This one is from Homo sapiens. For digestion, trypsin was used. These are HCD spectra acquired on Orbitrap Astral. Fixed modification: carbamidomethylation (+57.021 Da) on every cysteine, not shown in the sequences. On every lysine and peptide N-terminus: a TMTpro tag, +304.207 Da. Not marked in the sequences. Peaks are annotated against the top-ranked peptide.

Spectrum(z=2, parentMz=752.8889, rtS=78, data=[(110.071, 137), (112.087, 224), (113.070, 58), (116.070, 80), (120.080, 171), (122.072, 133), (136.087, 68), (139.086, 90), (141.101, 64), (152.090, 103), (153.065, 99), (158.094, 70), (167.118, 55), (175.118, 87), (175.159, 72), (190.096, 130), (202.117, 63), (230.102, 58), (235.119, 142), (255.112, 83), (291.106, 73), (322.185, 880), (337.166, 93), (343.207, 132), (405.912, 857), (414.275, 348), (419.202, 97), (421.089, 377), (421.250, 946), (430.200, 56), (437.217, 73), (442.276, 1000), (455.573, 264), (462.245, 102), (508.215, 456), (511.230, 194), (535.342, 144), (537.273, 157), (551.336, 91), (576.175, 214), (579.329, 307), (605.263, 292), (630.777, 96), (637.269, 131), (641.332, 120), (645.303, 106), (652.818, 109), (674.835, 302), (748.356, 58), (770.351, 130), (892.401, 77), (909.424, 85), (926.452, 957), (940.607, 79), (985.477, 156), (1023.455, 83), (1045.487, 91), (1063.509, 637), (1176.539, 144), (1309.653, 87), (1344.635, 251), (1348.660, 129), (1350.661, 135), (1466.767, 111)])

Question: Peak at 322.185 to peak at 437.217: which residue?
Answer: Observed difference: 115.032. Matching residue: aspartate (D). Residue mass: 115.027.

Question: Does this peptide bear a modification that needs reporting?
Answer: Modifications to report: none.

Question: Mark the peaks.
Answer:
- 175.118: y1
- 322.185: y2
- 437.217: y3
- 645.303: y5
- 926.452: y8
- 1063.509: y9
- 442.276: b1
- 579.329: b2
- 158.094: y1-NH3
- 419.202: y3-H2O
- 909.424: y8-NH3
- 1045.487: y9-H2O
- 414.275: a1
- 551.336: a2
- 508.215: internal PSHAD
- 605.263: internal PPSHAD
- 110.071: imm H
- 112.087: imm R-NH3
- 120.080: imm F

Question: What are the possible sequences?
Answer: HHPPSHADFR (almost certain, 98%)

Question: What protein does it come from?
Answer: FERM, ARHGEF and pleckstrin domain-containing protein 1 (FARP1, Q9Y4F1), residues 702 to 711.